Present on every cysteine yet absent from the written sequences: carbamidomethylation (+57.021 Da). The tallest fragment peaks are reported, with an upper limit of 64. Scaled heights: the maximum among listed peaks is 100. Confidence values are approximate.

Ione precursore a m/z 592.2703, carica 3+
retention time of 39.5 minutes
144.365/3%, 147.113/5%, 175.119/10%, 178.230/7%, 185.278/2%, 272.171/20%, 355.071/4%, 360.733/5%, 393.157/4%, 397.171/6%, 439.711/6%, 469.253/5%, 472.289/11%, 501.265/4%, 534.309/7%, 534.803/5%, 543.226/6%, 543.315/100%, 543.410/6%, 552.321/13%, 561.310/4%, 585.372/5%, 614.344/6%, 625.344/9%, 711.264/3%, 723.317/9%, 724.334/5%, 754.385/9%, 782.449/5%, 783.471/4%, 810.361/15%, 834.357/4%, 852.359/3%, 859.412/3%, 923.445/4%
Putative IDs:
1. VCHLGDQLEGVNT(ph)PR (confident, 99%)
Modifications: phosphorylation on T13
Theoretical neutral mass: 1773.7869 Da
Mass error: +1.2 ppm
Intensity explained: 27%
From protein: Exocyst complex component 5 (Exoc5, Q3TPX4)
Residues: 110-124
Observed mass: 1773.789 Da
Fragment matches: 175.119 y1 | 272.171 y2 | 469.253 y4-H3PO4 | 625.344 y6-H3PO4 | 723.317 y6 | 754.385 y7-H3PO4 | 810.361 b7 | 852.359 y7 | 923.445 b8

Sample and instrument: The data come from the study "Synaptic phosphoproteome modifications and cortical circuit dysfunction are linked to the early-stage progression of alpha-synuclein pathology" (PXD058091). Sampled organism(s): Mus musculus. Enzyme used for proteolysis: trypsin. Fragmentation: HCD; instrument: Orbitrap Fusion Lumos.